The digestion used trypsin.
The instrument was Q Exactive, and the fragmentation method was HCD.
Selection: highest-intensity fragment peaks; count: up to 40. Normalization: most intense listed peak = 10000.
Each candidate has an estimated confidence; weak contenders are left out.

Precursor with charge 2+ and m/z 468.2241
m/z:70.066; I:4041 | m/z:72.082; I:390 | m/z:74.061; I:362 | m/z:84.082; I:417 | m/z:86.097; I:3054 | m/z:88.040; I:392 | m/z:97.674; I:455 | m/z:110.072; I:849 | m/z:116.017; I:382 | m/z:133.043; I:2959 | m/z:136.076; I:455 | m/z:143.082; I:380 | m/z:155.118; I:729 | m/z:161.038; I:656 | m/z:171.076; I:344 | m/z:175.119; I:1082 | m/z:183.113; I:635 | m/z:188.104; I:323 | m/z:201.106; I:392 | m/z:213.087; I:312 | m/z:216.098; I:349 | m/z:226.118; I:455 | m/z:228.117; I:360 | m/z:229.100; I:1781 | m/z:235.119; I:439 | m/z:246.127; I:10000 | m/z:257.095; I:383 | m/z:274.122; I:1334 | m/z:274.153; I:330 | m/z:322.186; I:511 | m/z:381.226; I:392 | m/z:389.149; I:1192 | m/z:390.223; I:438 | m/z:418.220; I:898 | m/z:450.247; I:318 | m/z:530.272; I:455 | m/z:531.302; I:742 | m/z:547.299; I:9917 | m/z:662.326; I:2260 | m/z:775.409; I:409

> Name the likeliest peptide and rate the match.
C(cam)LDPQFR
Posterior probability: 0.99

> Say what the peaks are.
[(246.127, "a2"), (547.299, "y4"), (70.066, "imm. P"), (86.097, "imm. L/I"), (133.043, "a1"), (662.326, "y5"), (274.122, "b2"), (389.149, "b3"), (175.119, "y1"), (322.186, "y2"), (226.118, "int. PQ"), (530.272, "y4-NH3"), (775.409, "y6"), (88.040, "imm. D"), (274.153, "y4^2"), (450.247, "y3"), (213.087, "int. DP")]

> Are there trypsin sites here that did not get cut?
No missed cleavages.

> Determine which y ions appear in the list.
y1, y2, y3, y4, y5 and y6.

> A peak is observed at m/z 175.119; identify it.
m/z 175.119 is identified as y1, representing the last residue (R), charge 1+.

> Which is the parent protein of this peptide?
[acyl-carrier-protein] S-malonyltransferase (LtaPh_3535100, A0A640KTC9, Leishmania tarentolae), residues 246 to 252 (not unique: other genes encoding it, 4).